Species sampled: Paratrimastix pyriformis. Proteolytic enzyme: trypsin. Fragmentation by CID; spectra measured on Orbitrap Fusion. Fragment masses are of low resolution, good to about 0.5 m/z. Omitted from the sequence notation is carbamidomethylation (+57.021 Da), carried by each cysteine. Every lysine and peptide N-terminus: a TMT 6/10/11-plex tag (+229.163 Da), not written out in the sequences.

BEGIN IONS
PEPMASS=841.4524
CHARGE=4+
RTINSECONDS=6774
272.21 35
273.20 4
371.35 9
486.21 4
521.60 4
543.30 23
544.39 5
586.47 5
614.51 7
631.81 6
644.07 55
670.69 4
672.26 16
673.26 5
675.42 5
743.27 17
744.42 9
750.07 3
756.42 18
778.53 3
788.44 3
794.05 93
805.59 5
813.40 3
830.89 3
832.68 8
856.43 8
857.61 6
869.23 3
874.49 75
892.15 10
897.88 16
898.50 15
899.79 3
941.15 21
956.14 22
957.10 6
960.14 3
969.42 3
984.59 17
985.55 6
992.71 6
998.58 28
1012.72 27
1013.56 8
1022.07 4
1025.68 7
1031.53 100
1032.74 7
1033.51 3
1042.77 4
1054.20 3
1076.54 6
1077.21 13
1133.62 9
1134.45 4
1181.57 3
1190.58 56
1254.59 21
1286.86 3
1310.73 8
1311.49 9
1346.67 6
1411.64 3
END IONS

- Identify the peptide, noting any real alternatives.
  VEAVGKEDPPEATEIQNIQLAEGDVPR
Confidence in the match: near certain, 99%

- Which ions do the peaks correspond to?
  b18²⁺ 1190.58, b8²⁺ 644.07, y2 272.21, b15²⁺ 1012.72, y5 543.30, b14²⁺ 956.14, b19²⁺ 1254.59, y7 743.27, y9 984.59, y6 672.26, y3 371.35, y7 isotope 744.42, b17²⁺ 1133.62, y8 856.43, b20²⁺ 1310.73, b6-NH3 1025.68, y9 isotope 985.55, b16²⁺ 1076.54, b7²⁺ 586.47, y6 isotope 673.26, b11²⁺ 805.59, y5 isotope 544.39, b6 1042.77, y4 486.21, b8 1286.86

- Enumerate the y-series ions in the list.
  y2, y3, y4, y5, y6, y7, y8 and y9.

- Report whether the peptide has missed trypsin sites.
  missed=1; after K6.